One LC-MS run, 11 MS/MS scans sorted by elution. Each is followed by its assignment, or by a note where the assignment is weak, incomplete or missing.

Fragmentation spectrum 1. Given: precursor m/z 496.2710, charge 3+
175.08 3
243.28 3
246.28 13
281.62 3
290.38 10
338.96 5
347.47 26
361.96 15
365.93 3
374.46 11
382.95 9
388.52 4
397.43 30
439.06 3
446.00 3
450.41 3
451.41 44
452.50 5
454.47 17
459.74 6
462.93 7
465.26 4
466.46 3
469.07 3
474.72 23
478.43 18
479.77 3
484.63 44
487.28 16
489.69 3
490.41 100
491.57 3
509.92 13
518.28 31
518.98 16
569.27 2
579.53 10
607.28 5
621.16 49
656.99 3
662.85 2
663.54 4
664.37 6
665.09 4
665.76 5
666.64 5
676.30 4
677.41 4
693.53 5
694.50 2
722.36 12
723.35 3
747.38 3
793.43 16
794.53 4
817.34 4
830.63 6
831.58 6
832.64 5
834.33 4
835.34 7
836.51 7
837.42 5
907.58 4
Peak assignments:
- 451.41: y1
- 579.53: y2
- 290.38: y2²⁺
- 693.53: y3
- 347.47: y3²⁺
- 382.95: y4²⁺
- 465.26: b1
- 722.36: b3
- 361.96: b3²⁺
- 793.43: b4
- 397.43: b4²⁺
- 907.58: b5
- 454.47: b5²⁺
- 518.28: b6²⁺
- 490.41: precursor-H2O³⁺
- 452.50: y1+i
- 723.35: b3+i
- 794.53: b4+i
Sequence: [+304.2071]-C[+57.0215]QEANQK[+304.2071] via the M+1 peak
Match probability: 95%
Alternatives: nothing close
Elemental formula: C49[13C]14H106N14[15N]4O20S | Explained intensity: 49% | From protein: Mitotic spindle assembly checkpoint protein MAD1 (MAD1L1, Q9Y6D9) | Neutral mass: 1485.791 Da (M+1 peak)

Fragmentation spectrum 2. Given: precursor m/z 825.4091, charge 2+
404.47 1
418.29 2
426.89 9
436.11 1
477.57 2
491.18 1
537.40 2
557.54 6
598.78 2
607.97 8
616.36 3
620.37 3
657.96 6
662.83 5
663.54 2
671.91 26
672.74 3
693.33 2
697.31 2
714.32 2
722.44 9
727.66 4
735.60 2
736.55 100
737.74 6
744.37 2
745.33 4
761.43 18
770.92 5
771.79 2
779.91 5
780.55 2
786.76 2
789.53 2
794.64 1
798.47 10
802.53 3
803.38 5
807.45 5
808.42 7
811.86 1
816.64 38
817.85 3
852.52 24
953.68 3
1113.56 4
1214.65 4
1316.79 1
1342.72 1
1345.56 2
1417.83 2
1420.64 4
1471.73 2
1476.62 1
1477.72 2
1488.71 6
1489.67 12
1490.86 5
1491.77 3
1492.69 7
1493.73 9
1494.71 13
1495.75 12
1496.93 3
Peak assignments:
- 537.40: y4
- 798.47: y6
- 852.52: b2
- 953.68: b3
- 1214.65: b5
- 671.91: b6²⁺
- 736.55: b7²⁺
- 816.64: precursor-H2O²⁺
Sequence: [+304.2071]-K[+304.2071]DTC[+57.0215]TQEC[+57.0215]
Match probability: 99%
Alternatives: nothing close
Elemental formula: C54[13C]14H114N14[15N]4O24S2 | Explained intensity: 47% | From protein: Integrin beta-1 (ITGB1, P05556) | Neutral mass: 1648.804 Da | Cleavage: one end was not made by the enzyme

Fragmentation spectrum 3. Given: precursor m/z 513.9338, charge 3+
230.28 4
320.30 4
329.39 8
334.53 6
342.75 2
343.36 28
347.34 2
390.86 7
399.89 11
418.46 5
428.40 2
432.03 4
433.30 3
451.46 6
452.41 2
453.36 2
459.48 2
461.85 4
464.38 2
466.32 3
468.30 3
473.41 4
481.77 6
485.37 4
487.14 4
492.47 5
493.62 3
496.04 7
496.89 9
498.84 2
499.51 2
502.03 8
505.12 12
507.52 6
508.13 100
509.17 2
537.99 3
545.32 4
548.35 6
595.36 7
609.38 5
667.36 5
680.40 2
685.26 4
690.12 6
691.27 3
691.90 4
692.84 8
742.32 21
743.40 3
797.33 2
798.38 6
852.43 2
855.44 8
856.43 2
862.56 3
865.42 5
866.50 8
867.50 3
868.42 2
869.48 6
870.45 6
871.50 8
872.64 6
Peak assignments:
- 466.32: y3
- 595.36: y4
- 742.32: y5
- 855.44: y6
- 496.89: y7²⁺
- 433.30: b1
- 548.35: b2
- 685.26: b3
- 343.36: b3²⁺
- 798.38: b4
- 399.89: b4²⁺
- 667.36: b3-H2O
- 508.13: precursor-H2O³⁺
- 743.40: y5+i
- 856.43: y6+i
Sequence: [+304.2071]-QN[+0.9840]HLFEQYR
Match probability: 90%
Alternatives: [+304.2071]-Q[+0.9840]NHLFEQYR, 5%
Elemental formula: C63[13C]7H103N17[15N]2O20 | Explained intensity: 50% | From protein: Cysteine--tRNA ligase, cytoplasmic (CARS1, P49589) | Neutral mass: 1538.780 Da

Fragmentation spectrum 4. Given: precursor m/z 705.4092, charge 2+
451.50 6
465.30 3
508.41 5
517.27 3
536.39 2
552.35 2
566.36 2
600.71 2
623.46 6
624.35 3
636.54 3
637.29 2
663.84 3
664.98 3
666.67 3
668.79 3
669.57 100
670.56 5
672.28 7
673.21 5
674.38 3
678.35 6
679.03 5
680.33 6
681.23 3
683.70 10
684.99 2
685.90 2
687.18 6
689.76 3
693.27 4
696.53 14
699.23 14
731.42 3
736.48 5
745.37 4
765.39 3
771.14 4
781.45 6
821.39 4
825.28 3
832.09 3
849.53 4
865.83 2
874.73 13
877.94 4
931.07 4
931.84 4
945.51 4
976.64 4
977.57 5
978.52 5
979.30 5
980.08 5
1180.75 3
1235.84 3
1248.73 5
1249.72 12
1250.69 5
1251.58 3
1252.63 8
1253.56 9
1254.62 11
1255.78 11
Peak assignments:
- 874.73: y8
- 465.30: b1
- 536.39: b2
- 623.46: b3
- 736.48: b4
- 849.53: b5
- 1235.84: b9
- 508.41: a2
- 696.53: precursor-H2O²⁺
- 624.35: b3+i
Sequence: [+304.2071]-C[+57.0215]ASLITTLAR
Match probability: 70%
Alternatives: nothing close
Neutral mass: 1408.804 Da

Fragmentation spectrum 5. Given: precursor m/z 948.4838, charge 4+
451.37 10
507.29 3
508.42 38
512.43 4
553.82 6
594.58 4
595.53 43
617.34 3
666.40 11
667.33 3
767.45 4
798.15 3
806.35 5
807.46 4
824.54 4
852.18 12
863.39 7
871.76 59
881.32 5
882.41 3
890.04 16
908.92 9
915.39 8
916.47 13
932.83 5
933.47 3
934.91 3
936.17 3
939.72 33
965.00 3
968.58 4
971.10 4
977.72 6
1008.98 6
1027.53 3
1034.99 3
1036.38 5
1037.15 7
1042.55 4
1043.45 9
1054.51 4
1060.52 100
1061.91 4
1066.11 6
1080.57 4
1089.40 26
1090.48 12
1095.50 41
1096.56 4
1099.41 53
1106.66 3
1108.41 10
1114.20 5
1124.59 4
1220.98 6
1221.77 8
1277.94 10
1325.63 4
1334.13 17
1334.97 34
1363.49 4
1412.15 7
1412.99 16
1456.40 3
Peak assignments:
- 451.37: y1
- 508.42: y2
- 595.53: y3
- 666.40: y4
- 767.45: y5
- 824.54: y6
- 968.58: y8
- 1124.59: y10
- 871.76: b13²⁺
- 1099.41: b18²⁺
- 1277.94: b21²⁺
- 1412.15: b24²⁺
- 617.34: b4-H2O
- 1089.40: y20²⁺ or b8-NH3
- 1334.13: b22²⁺ or y24-H2O²⁺
- 667.33: y4+i
Sequence: [+304.2071]-AGDSEQTLQNHQQPN[+0.9840]GGEPFLIGVSGGTASGK[+304.2071]
Match probability: 70%
Alternatives: [+304.2071]-AGDSEQTLQN[+0.9840]HQQPNGGEPFLIGVSGGTASGK[+304.2071], 10%; [+304.2071]-AGDSEQTLQNHQQ[+0.9840]PNGGEPFLIGVSGGTASGK[+304.2071], 5%; [+304.2071]-AGDSEQTLQ[+0.9840]NHQQPNGGEPFLIGVSGGTASGK[+304.2071], 5%
From protein: Uridine-cytidine kinase 2 (UCK2, Q9BZX2) | Neutral mass: 3789.906 Da

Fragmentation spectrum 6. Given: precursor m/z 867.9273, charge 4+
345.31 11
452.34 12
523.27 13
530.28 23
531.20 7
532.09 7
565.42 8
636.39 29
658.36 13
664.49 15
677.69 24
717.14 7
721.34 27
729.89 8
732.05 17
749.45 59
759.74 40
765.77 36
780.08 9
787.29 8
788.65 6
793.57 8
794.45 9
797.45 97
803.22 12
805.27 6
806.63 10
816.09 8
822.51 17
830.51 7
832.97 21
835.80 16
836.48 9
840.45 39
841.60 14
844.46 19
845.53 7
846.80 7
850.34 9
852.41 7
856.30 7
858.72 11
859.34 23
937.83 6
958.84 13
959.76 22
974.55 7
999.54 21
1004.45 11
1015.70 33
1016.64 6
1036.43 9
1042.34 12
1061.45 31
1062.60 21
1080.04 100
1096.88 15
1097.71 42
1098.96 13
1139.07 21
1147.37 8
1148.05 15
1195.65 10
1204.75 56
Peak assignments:
- 345.31: y3
- 530.28: y5
- 658.36: y6
- 787.29: y7
- 844.46: y8
- 1004.45: y9
- 1061.45: y10
- 780.08: b12²⁺
- 958.84: b16²⁺
- 1015.70: b17²⁺
- 1096.88: b18²⁺
- 1148.05: b19²⁺
- 830.51: b6-H2O
- 845.53: y8+i
Sequence: [+304.2071]-VASGNDHLVM[+15.9949]LTADGDLYTLGC[+57.0215]GEQGQLGR via the M+1 peak
Match probability: 95%
Alternatives: nothing close
Elemental formula: C139[13C]7H236N40[15N]2O51S2 | Explained intensity: 18% | From protein: Regulator of chromosome condensation (RCC1, P18754) | Neutral mass: 3467.680 Da (M+1 peak)

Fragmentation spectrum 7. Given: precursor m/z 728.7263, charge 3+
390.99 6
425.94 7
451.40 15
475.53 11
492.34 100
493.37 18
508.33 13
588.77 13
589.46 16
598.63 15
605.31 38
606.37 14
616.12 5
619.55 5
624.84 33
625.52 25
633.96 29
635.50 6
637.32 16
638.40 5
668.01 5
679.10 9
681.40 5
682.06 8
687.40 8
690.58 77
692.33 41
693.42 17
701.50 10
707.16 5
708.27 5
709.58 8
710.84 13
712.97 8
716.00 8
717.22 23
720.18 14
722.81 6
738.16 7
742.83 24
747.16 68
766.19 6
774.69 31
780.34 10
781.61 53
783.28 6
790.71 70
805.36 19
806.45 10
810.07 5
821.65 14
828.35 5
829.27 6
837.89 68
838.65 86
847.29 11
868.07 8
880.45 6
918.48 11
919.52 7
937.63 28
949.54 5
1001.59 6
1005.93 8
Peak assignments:
- 492.34: y4
- 605.31: y5
- 692.33: y6
- 805.36: y7
- 918.48: y8
- 475.53: b2
- 774.69: b5
- 937.63: b6
- 598.63: b9²⁺
- 633.96: b10²⁺
- 690.58: b11²⁺
- 747.16: b12²⁺
- 790.71: b13²⁺
- 1005.93: b17²⁺
- 589.46: b9-H2O²⁺
- 681.40: b11-H2O²⁺
- 781.61: b13-H2O²⁺
- 837.89: b14-H2O²⁺
- 624.84: y12²⁺ or b10-H2O²⁺
- 493.37: y4+i
- 606.37: y5+i
- 693.42: y6+i
- 806.45: y7+i
Sequence: [+304.2071]-LGSPDYGNSALLSLPGYR
Match probability: 90%
Alternatives: nothing close
Elemental formula: C92[13C]7H155N23[15N]2O30 | Explained intensity: 63% | From protein: Nuclear mitotic apparatus protein 1 (NUMA1, Q14980) | Neutral mass: 2183.157 Da

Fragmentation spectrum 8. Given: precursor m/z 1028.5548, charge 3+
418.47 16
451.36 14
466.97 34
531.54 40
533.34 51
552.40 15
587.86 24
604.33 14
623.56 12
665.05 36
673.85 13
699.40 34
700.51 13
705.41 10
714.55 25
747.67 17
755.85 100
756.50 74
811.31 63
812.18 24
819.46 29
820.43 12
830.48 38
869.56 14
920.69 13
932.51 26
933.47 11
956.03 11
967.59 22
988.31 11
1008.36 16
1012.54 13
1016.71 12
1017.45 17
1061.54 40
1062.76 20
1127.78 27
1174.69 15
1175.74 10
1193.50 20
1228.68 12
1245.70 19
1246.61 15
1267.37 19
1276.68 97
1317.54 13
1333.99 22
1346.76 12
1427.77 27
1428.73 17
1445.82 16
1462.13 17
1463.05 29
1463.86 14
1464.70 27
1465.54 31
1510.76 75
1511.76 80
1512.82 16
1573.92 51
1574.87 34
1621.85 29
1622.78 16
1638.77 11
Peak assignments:
- 451.36: y1
- 552.40: y2
- 699.40: y3
- 830.48: y4
- 967.59: y5
- 1228.68: y7
- 1510.76: y10
- 1638.77: y11
- 869.56: y12²⁺
- 1012.54: y15²⁺
- 1333.99: y21²⁺
- 533.34: b2
- 604.33: b3
- 705.41: b4
- 819.46: b5
- 932.51: b6
- 466.97: b6²⁺
- 1061.54: b7
- 1174.69: b8
- 1245.70: b9
- 1346.76: b10
- 1445.82: b11
- 1573.92: b12
- 1127.78: b18²⁺
- 1193.50: b19²⁺
- 1317.54: b21²⁺
- 1621.85: y11-NH3
- 1427.77: b11-H2O
- 714.55: b11-H2O²⁺
- 755.85: y17³⁺ or y10²⁺
- 700.51: y3+i
- 820.43: b5+i
- 933.47: b6+i
- 1175.74: b8+i
- 1246.61: b9+i
- 1428.73: b11-H2O+i
- 1511.76: y10+i
- 1574.87: b12+i
- 1622.78: y11-NH3+i
Sequence: [+304.2071]-LN[+0.9840]ATNIELATVQPGQNFHMFTK[+304.2071]
Match probability: 95%
Alternatives: nothing close
Elemental formula: C126[13C]14H221N31[15N]4O40S | Explained intensity: 61% | From protein: Proteasome subunit alpha type-5 (PSMA5, P28066) | Neutral mass: 3082.643 Da

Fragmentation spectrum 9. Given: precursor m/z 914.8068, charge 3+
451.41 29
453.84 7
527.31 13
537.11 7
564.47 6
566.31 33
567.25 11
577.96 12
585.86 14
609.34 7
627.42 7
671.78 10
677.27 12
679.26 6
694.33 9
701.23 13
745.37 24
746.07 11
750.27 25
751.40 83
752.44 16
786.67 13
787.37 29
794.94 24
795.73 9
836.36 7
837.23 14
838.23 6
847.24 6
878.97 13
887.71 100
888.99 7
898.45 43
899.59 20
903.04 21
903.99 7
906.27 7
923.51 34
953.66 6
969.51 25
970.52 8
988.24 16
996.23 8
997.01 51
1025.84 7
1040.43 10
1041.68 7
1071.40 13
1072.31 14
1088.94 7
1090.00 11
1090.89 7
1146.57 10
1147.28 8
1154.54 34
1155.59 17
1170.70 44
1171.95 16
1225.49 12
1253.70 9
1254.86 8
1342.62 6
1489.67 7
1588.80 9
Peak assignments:
- 451.41: y1
- 694.33: y3
- 751.40: y4
- 898.45: y5
- 969.51: y6
- 1040.43: y7
- 1154.54: y8
- 577.96: y8²⁺
- 1253.70: y9
- 627.42: y9²⁺
- 701.23: y10²⁺
- 787.37: y12²⁺
- 836.36: y13²⁺
- 953.66: y15²⁺
- 679.26: b3
- 750.27: b4
- 837.23: b5
- 1071.40: b7
- 1170.70: b8
- 585.86: b8²⁺
- 1342.62: b10
- 671.78: b10²⁺
- 1489.67: b11
- 745.37: b11²⁺
- 1588.80: b12
- 794.94: b12²⁺
- 887.71: b14²⁺
- 677.27: y3-NH3
- 566.31: y2 or b2
- 1146.57: b19²⁺ or y19²⁺
- 752.44: y4+i
- 838.23: b5+i
- 899.59: y5+i
- 970.52: y6+i
- 1155.59: y8+i
- 1254.86: y9+i
Sequence: [+304.2071]-M[+15.9949]NLASSFVN[+0.9840]GFVNAAFGQDK[+304.2071]
Match probability: 95%
Alternatives: nothing close
Elemental formula: C110[13C]14H190N26[15N]4O37S | Explained intensity: 68% | From protein: 26S proteasome non-ATPase regulatory subunit 2 (PSMD2, Q13200) | Neutral mass: 2741.399 Da

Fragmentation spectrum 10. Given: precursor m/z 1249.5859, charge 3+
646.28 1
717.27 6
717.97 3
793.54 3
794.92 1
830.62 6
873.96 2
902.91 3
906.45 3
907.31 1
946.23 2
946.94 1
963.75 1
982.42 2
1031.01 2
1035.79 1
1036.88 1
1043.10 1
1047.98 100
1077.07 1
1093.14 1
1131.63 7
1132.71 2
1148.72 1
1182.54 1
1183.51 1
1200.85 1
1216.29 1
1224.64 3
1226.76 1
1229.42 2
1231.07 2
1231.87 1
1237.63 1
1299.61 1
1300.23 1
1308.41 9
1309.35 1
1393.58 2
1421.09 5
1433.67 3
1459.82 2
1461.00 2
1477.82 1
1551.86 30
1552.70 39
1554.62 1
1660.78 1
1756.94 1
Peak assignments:
- 1433.67: y15
- 717.27: y15²⁺
- 830.62: y17²⁺
- 1308.41: y26²⁺
- 1421.09: y29²⁺
- 793.54: b4
- 906.45: b5
- 1131.63: b8
- 907.31: b5+i
- 1132.71: b8+i
Sequence: [+304.2071]-EVIFLGPAPAC[+57.0215]PEAWGSPEPGPAESSADMDGSGR via the M+1 peak
Match probability: 90%
Alternatives: nothing close
Elemental formula: C156[13C]7H246N40[15N]2O55S2 | Explained intensity: 17% | From protein: Synemin (SYNM, O15061) | Neutral mass: 3745.736 Da (M+1 peak)

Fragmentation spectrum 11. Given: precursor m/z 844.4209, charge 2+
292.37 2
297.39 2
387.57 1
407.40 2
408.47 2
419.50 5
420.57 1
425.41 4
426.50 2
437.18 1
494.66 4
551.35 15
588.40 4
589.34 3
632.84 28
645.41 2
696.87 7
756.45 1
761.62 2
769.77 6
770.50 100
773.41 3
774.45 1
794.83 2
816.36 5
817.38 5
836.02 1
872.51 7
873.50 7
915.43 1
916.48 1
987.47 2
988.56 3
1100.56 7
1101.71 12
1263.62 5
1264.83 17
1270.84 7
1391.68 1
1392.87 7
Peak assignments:
- 588.40: y4
- 816.36: y6
- 645.41: b3
- 773.41: b4
- 872.51: b5
- 987.47: b6
- 1100.56: b7
- 1263.62: b8
- 1391.68: b9
- 756.45: b4-NH3
- 774.45: b4+i
Sequence: [+304.2071]-NPEQVDLYQFM
Match probability: 90%
Alternatives: nothing close
Elemental formula: C70[13C]7H115N15[15N]2O23S | Explained intensity: 13% | From protein: Methionine--tRNA ligase, cytoplasmic (MARS1, P56192) | Neutral mass: 1686.827 Da | Cleavage: one end was not made by the enzyme

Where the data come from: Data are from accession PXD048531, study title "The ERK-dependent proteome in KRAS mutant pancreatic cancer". This one is from Homo sapiens. The study maps ERK-dependent protein and phosphosite changes in KRAS mutant pancreatic cancer cell lines treated with the selective ERK1/2 inhibitor SCH772984 or DMSO for 1 and 24 h. Each cell line forms one TMTpro 16-plex set (quadruplicates per condition and time), fractionated by high-pH reversed phase and analysed for global proteome and Fe-NTA/TiO2-enriched phosphoproteome. The sample: material: cultured cells; health: pancreatic ductal adenocarcinoma (KRAS mutant); extract: total peptides (global proteome); multiplexed conditions: SCH772984 1 uM vs vehicle (DMSO), 1 h and 24 h; fraction: 16. Protease for the digest: trypsin. Instrument = Orbitrap Fusion Lumos; fragmentation = CID. Fragment masses are of low resolution, good to about 0.5 m/z.